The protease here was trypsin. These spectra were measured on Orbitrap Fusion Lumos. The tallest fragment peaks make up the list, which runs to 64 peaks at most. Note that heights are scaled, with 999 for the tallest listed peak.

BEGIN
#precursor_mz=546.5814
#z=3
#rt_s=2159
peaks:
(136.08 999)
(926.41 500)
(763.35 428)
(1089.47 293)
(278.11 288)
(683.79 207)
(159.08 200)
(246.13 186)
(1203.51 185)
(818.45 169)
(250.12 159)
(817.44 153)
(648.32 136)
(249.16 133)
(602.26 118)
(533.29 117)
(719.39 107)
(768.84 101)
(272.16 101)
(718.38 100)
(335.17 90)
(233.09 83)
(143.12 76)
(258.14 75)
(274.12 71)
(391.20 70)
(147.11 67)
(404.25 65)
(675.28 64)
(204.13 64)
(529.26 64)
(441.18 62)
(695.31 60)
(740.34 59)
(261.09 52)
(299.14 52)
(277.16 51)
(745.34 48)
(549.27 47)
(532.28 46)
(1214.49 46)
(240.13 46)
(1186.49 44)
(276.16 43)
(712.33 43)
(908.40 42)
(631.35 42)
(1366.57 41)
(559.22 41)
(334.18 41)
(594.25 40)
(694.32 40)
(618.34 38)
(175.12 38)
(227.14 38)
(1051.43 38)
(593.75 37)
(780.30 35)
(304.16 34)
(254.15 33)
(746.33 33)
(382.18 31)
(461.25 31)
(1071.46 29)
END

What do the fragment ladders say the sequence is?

Precursor m/z 546.5814 at 3+ works out to 1636.722 Da neutral mass.

Beginning at water plus a proton (19.018), read the y ions from the C-terminus:
y1 147.11: +128.09 = K
y2 276.16: +129.05 = E
y3 404.25: +128.09 = K
y4 533.29: +129.04 = E
y5 648.32: +115.03 = D
y6 763.35: +115.03 = D
y7 926.41: +163.06 = Y
y8 1089.47: +163.06 = Y
y9 1203.51: +114.04 = N
y10 1366.57: +163.06 = Y
Last y ion to MH+: 271.16 = a gap, left open

Here is the b series, read from the N-terminus and starting from a proton (1.007):
b2 159.08: +158.07 = a gap that may be A + S, or G + T (this step gives no order)
b3 272.16: +113.08 = L/I
b5 549.27: +277.11 = a gap that may be N + Y (this step gives no order)
b6 712.33: +163.06 = Y

Putting the steps together: <gap 158.07>LYNYYDDEKEK. This is not a full sequence. Mass does not tell L from I, so L stands for either.

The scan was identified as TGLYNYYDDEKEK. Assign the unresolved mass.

The gap of 158.07 is TG, calculated 158.069.
Calculated mass 1636.726 Da; observed 1636.722 Da.

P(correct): 99%
Annotation: immonium Y = 136.08, y1 = 147.11, b2 = 159.08, int. LY-CO = 249.16, int. YN-CO = 250.12, b3-H2O = 254.15, y2-H2O = 258.14, b3 = 272.16, y2 = 276.16, int. LY = 277.16, int. YN = 278.11, int. GLY = 334.18, y6++ = 382.18, y3 = 404.25, int. YNY = 441.18, y4 = 533.29, b5 = 549.27, y9-NH3++ = 593.75, y9-NH3++ isotope = 594.25, y9++ = 602.26, y5 = 648.32, y10-NH3++ = 675.28, y10++ = 683.79, b6-H2O = 694.32, b6 = 712.33, y11++ = 740.34, y6-H2O = 745.34, y6 = 763.35, y12++ = 768.84, y7-H2O = 908.40, y7 = 926.41, y8-H2O = 1071.46, y8 = 1089.47, y9-NH3 = 1186.49, y9 = 1203.51, y10 = 1366.57